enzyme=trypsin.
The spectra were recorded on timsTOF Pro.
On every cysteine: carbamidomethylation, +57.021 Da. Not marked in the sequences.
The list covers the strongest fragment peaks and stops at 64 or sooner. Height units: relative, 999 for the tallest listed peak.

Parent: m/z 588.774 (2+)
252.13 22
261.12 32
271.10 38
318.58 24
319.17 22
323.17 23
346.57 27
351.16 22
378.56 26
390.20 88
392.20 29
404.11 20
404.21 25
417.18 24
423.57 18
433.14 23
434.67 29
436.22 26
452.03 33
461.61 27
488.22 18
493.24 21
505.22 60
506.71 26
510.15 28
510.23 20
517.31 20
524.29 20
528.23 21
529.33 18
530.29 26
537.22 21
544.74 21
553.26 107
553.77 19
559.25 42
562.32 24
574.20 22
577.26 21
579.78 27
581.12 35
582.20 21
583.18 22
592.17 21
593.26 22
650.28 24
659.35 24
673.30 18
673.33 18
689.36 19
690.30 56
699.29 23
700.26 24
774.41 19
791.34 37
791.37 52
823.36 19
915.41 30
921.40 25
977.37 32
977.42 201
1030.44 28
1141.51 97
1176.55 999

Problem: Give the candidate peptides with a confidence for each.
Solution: AKGETNADAGDK
ID confidence: 0.90

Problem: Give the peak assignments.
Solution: 390.20 y4, 505.22 y5, 506.71 b11-H2O++, 544.74 y11-NH3++, 553.26 y11++, 690.30 y7, 791.34 y8, 915.41 b10, 977.42 y10, 1030.44 b11, 1176.55 prec

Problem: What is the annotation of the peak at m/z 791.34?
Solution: The peak at m/z 791.34 is assigned to y8, which represents the last 8 residues (TNADAGDK), charge 1+.

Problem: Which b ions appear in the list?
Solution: b10 and b11.